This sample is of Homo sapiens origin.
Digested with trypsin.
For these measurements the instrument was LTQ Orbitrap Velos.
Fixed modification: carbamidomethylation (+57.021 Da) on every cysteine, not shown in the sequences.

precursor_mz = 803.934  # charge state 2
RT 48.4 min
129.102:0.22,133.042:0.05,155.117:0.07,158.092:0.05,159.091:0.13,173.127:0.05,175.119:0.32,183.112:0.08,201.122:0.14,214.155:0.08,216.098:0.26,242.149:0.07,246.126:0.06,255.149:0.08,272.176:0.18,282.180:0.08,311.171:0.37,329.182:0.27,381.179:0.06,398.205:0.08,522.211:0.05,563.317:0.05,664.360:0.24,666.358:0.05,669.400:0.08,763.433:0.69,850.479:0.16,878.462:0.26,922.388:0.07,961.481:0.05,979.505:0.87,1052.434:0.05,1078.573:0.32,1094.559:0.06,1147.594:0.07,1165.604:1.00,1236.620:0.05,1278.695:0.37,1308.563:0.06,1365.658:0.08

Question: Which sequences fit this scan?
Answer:
1) LSQLSVTDVTTSSLR | 99%

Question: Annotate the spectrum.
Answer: 1165.604 (y(11)); 979.505 (y(9)); 763.433 (y(7)); 311.171 (b(3)-H2O); 1278.695 (y(12)); 1078.573 (y(10)); 175.119 (y(1)); 329.182 (b(3)); 878.462 (y(8)); 216.098 (internal-SQ); 664.360 (y(6)); 201.122 (b(2)); 214.155 (internal-QL-CO); 183.112 (b(2)-H2O); 1147.594 (y(11)-H2O); 242.149 (internal-QL); 158.092 (y(1)-NH3); 563.317 (y(5)); 173.127 (a(2)); 961.481 (y(9)-H2O)

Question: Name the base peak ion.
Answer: m/z 1165.604 is assigned as y(11), that is, the last 11 residues (SVTDVTTSSLR), charge 1+.

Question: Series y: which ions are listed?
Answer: y1, y5, y6, y7, y8, y9, y10, y11 and y12.

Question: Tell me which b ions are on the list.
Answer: b2 and b3.

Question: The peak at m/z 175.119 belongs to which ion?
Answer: The annotation at m/z 175.119 is y(1), which stands for the last residue (R), charge 1+.